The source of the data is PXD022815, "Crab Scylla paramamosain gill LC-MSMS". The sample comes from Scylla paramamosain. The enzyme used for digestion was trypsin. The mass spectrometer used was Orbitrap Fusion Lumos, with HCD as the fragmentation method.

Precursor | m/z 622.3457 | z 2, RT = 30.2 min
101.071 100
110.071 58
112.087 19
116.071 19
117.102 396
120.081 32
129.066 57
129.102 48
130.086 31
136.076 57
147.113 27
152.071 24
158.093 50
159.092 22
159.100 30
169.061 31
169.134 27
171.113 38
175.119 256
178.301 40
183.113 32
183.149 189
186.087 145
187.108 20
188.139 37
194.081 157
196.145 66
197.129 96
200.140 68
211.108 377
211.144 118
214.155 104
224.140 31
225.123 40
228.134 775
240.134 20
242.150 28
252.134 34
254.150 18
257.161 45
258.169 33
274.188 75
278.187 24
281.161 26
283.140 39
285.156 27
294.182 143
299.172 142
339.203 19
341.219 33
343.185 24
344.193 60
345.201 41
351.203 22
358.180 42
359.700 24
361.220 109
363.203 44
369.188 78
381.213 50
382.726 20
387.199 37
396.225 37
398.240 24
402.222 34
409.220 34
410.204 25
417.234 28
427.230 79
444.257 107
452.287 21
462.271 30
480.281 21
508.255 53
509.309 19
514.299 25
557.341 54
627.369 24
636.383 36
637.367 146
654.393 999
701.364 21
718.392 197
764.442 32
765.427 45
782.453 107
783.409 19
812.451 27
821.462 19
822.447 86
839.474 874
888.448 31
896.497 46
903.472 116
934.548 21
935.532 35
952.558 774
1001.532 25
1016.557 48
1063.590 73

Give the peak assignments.
imm(Q) = 101.07, imm(R-NH3) = 112.09, y1-NH3 = 158.09, y1 = 175.12, a2 = 200.14, b2-NH3 = 211.11, b2 = 228.13, y2-NH3 = 257.16, y2 = 274.19, int(GQP) = 283.14, int(QIG) = 299.17, int(QPI) = 339.20, b3 = 341.22, y3-NH3 = 344.19, int(PIM[Oxidation]) = 358.18, y6++ = 359.70, y3 = 361.22, b4-NH3 = 381.21, int(IGQP) = 396.23, b4 = 398.24, int(QIGQ) = 427.23, y4-CH4SO = 444.26, y4 = 508.26, y5-CH4SO = 557.34, y6-CH4SO = 654.39, y6-NH3 = 701.36, y6 = 718.39, y7-CH4SO = 782.45, y8-CH4SO = 839.47, y8 = 903.47, y9-CH4SO = 952.56, y9 = 1016.56

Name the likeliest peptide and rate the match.
- VQIGQPIM[Oxidation]SVR: 0.99

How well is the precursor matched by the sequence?
The computed m/z is 622.3450; the error is therefore +1.1 ppm.

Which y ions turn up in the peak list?
y1, y2, y3, y4, y6, y8 and y9.

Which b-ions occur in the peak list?
b2, b3 and b4.

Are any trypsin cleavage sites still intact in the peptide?
Missed cleavages: none.